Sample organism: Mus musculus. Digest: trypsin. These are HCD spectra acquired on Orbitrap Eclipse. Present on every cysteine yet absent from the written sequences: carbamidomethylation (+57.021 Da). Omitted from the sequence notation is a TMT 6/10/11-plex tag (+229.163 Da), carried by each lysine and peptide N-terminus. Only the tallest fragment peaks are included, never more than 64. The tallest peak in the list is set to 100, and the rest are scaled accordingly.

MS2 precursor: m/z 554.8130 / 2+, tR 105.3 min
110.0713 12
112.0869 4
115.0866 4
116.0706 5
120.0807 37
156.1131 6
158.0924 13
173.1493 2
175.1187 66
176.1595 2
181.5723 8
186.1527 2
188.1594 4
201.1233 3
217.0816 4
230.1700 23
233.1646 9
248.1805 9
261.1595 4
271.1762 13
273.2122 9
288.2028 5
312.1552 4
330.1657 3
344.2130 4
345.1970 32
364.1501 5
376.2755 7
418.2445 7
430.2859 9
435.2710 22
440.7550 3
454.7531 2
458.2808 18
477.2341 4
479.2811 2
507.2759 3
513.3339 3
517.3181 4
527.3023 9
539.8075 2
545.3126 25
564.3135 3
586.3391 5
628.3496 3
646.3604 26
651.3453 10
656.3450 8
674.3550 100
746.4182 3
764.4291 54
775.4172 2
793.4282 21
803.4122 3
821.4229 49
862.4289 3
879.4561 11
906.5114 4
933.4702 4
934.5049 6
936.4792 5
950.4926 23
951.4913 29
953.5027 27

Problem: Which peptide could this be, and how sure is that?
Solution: DLSEFLR
Probability: 99%

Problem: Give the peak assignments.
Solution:
m/z 112.09: Imm-R-NH3
m/z 120.08: Imm-F
m/z 158.09: y1-NH3
m/z 175.12: y1
m/z 201.12: internal LS
m/z 217.08: internal SE
m/z 230.17: tag ion
m/z 233.16: internal FL-CO
m/z 261.16: internal FL
m/z 271.18: y2-NH3
m/z 288.20: y2
m/z 312.16: internal LSE-H2O
m/z 330.17: internal LSE
m/z 345.20: b1
m/z 364.15: internal SEF
m/z 418.24: y3-NH3
m/z 430.29: a2
m/z 435.27: y3
m/z 458.28: b2
m/z 477.23: internal LSEF
m/z 517.32: a3
m/z 527.30: b3-H2O
m/z 545.31: b3
m/z 564.31: y4
m/z 646.36: a4
m/z 651.35: y5
m/z 656.35: b4-H2O
m/z 674.36: b4
m/z 746.42: y6-H2O
m/z 764.43: y6
m/z 793.43: a5
m/z 803.41: b5-H2O
m/z 821.42: b5
m/z 906.51: a6
m/z 934.50: b6

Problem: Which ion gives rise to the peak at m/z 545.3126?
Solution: The signal at m/z 545.3126 corresponds to b3, namely the first 3 residues (DLS), charge 1+.